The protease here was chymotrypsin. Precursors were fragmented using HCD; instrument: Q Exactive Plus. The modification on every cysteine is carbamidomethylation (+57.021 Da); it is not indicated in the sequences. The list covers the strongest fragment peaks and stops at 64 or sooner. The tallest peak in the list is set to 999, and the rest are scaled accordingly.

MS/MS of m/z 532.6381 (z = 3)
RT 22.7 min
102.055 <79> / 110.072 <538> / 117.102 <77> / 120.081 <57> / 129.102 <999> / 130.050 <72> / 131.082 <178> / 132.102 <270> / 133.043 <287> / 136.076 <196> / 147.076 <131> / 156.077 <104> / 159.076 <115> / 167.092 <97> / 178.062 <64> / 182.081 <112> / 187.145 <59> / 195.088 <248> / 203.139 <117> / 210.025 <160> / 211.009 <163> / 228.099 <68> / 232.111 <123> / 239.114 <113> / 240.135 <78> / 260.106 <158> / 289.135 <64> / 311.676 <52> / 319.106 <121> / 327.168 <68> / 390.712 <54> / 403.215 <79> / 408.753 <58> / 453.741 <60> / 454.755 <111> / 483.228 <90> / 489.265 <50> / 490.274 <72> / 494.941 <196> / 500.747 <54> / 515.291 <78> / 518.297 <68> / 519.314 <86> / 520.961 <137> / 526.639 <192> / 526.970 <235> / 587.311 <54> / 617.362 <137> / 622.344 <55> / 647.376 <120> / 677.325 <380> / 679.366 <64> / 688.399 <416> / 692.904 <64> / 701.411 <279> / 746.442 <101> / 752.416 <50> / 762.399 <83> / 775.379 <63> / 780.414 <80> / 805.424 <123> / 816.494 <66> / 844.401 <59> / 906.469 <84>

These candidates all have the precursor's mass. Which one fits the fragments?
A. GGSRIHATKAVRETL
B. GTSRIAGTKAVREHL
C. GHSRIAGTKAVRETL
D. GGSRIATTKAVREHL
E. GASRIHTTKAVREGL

C, that is, GHSRIAGTKAVRETL. Counting the matched b and y ions gives 11 for A, 3 for B, 15 for C, 1 for D and 3 for E.

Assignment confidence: secure
Labelled peaks: y1 = 132.10 | y4 = 518.30 | y5 = 617.36 | y6 = 688.40 | y7 = 816.49 | y7(2+) = 408.75 | y13(2+) = 701.41 | b2 = 195.09 | b6 = 622.34 | b6(2+) = 311.68 | b7 = 679.37 | b8 = 780.41 | b8(2+) = 390.71 | b9(2+) = 454.76 | b10(2+) = 490.27 | y13-NH3(2+) = 692.90 | b8-H2O = 762.40 | a2 = 167.09 | a8 = 752.42 | p-H2O(3+) = 526.64 | p-NH3(3+) = 526.97 | immonium E = 102.06 | immonium H = 110.07